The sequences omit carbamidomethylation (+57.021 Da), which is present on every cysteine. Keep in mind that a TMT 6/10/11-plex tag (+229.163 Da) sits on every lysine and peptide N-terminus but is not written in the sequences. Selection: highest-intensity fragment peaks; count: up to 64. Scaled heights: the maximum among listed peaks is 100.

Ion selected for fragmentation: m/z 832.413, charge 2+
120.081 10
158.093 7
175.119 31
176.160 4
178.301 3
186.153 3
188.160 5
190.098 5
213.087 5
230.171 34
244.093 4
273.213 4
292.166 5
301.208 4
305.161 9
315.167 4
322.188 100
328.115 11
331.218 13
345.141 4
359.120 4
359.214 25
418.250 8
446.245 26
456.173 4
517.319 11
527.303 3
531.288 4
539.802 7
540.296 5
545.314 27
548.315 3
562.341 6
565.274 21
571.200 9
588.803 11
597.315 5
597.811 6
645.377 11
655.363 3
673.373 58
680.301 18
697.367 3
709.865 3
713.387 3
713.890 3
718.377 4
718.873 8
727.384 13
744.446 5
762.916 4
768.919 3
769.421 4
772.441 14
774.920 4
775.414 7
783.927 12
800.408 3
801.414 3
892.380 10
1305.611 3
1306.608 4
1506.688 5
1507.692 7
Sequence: ESVQVPDDQDFR
ID confidence: confident
Modifications: only the fixed ones; Bond coverage: 9 of 11; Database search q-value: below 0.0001; Taxon: Mus musculus; Measured neutral mass: 1662.811 Da
What each peak is: 120.081 is F immonium; 158.093 is y1-NH3; 175.119 is y1; 213.087 is int(PD); 230.171 is intact tag; 244.093 is int(DQ); 305.161 is y2-NH3; 315.167 is int(SVQ); 322.188 is y2; 328.115 is int(PDD); 331.218 is a1; 359.120 is int(DDQ); 359.214 is b1; 418.250 is a2; 446.245 is b2; 456.173 is int(PDDQ); 517.319 is a3; 527.303 is b3-H2O; 545.314 is b3; 565.274 is y4; 571.200 is int(PDDQD); 645.377 is a4; 655.363 is b4-H2O; 673.373 is b4; 680.301 is y5; 744.446 is a5; 772.441 is b5; 892.380 is y7; 1305.611 is y11; 1306.608 is y11 isotope

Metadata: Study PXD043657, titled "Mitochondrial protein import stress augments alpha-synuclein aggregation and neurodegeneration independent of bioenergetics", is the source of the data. This sample is of Mus musculus origin. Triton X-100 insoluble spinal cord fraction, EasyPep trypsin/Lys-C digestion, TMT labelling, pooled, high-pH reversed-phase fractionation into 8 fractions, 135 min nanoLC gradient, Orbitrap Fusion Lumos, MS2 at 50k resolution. Cleavage enzyme: trypsin. Acquisition was done on Orbitrap Fusion Lumos.